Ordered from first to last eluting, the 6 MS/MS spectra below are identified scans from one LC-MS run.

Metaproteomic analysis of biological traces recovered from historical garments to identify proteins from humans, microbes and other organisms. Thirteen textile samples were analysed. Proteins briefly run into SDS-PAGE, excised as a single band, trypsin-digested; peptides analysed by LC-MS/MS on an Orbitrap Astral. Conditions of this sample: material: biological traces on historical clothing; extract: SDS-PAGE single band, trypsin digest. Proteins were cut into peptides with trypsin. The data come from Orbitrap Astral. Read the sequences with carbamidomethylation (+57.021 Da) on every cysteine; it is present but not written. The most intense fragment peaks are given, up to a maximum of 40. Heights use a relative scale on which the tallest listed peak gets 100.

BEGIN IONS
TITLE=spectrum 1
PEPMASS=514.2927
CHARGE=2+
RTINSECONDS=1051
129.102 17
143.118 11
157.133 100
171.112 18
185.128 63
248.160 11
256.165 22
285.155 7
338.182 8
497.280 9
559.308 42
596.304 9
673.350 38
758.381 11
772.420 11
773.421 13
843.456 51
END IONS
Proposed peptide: AIAVNPVDTK
Match probability: 99%
Close rivals: n/a
Assigned peaks: 248.160 y2, 559.308 y5, 673.350 y6, 772.420 y7, 843.456 y8, 185.128 b2, 256.165 b3, 129.102 y1-H2O, 157.133 a2, 143.118 int. AV-CO, 171.112 int. AV, 285.155 int. AVN

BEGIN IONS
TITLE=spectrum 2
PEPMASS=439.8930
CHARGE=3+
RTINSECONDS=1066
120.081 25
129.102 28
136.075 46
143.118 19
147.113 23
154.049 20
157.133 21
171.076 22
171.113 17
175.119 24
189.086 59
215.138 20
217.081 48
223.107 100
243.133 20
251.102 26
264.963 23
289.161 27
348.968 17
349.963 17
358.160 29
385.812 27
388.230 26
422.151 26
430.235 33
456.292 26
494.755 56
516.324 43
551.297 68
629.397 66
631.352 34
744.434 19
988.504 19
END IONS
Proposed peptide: SEIEDIDKVGGR
Match probability: 99%
Close rivals: n/a
Assigned peaks: 175.119 y1, 289.161 y3, 388.230 y4, 516.324 y5, 631.352 y6, 744.434 y7, 430.235 y8^2, 988.504 y9, 494.755 y9^2, 551.297 y10^2, 217.081 b2, 189.086 a2, 215.138 int. EI-CO, 243.133 int. EI, 358.160 int. IED

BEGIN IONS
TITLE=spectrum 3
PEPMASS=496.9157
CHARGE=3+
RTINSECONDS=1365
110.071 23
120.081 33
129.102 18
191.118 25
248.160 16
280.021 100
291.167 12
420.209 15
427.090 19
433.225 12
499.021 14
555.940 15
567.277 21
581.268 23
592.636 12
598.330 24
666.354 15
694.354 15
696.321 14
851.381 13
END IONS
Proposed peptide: HAEGSVLVEFGDTK
Match probability: 90%
Close rivals: n/a
Assigned peaks: 248.160 y2, 420.209 y4, 567.277 y5, 696.321 y6, 581.268 b6, 694.354 b7, 129.102 y1-H2O, 666.354 a7, 110.071 H immonium, 120.081 F immonium

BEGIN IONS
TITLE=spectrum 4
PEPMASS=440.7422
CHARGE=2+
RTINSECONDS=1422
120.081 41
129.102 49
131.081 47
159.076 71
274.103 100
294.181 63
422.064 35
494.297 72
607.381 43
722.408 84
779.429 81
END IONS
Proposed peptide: TGDISLFK
Match probability: 99%
Close rivals: n/a
Assigned peaks: 294.181 y2, 494.297 y4, 607.381 y5, 722.408 y6, 779.429 y7, 159.076 b2, 274.103 b3, 129.102 y1-H2O, 131.081 a2, 120.081 F immonium

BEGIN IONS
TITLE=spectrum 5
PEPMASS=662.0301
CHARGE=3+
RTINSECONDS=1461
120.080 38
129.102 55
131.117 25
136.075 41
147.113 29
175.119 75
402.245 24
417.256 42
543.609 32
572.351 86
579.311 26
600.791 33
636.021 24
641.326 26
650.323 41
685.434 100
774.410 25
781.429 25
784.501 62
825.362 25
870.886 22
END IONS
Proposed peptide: SNRPVNLSM[Oxidation]GQVLAVNLR
Match probability: 90%
Close rivals: n/a
Assigned peaks: 175.119 y1, 402.245 y3, 572.351 y5, 685.434 y6, 784.501 y7, 781.429 b7, 600.791 b11^2, 650.323 b12^2, 641.326 b12-H2O^2

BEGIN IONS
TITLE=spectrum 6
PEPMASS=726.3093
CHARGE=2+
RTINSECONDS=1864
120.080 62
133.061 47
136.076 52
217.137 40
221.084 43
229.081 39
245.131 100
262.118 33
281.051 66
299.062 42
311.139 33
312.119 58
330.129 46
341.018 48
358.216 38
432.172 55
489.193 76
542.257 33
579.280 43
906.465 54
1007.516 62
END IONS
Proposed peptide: YFNFDIYGPDSN
Match probability: 90%
Close rivals: n/a
Assigned peaks: 133.061 y1, 432.172 y4, 489.193 y5, 311.139 b2, 120.080 F immonium, 136.076 Y immonium